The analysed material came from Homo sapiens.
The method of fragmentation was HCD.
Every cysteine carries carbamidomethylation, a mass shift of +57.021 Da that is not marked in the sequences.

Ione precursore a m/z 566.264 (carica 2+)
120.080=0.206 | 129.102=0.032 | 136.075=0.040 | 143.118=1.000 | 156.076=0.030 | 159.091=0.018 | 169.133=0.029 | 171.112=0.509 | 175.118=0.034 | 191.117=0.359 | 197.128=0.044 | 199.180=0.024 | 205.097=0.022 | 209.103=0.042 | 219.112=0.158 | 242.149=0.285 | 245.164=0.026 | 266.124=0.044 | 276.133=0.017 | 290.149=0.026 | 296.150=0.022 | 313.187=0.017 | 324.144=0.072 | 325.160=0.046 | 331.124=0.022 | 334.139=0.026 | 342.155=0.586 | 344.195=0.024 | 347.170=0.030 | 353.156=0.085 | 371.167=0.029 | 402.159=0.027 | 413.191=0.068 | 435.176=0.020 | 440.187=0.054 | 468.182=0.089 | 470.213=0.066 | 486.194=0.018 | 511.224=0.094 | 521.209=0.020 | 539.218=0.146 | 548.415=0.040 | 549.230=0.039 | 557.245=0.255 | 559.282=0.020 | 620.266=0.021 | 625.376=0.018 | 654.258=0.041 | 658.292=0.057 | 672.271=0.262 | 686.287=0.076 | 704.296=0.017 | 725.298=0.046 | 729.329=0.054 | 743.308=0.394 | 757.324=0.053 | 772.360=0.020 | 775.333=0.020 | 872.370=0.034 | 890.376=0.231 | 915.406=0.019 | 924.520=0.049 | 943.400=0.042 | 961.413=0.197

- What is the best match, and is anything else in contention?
  GIAFADSGAHW (very high)

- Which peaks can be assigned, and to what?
  143.118 is a2; 342.155 is y2; 171.112 is b2; 743.308 is y7; 191.117 is AF-CO internal; 242.149 is b3; 672.271 is y6; 557.245 is y5; 890.376 is y8; 120.080 is imm F; 961.413 is y9; 219.112 is AF internal; 353.156 is SGAH internal; 324.144 is y2-H2O; 413.191 is y3; 470.213 is y4; 725.298 is y7-H2O; 266.124 is GAH internal; 209.103 is AH internal; 943.400 is y9-H2O; 654.258 is y6-H2O; 872.370 is y8-H2O; 334.139 is FAD internal; 290.149 is AFA internal; 205.097 is y1; 331.124 is ADSG internal; 772.360 is b9-H2O; 159.091 is imm W

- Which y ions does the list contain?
  y1, y2, y3, y4, y5, y6, y7, y8 and y9.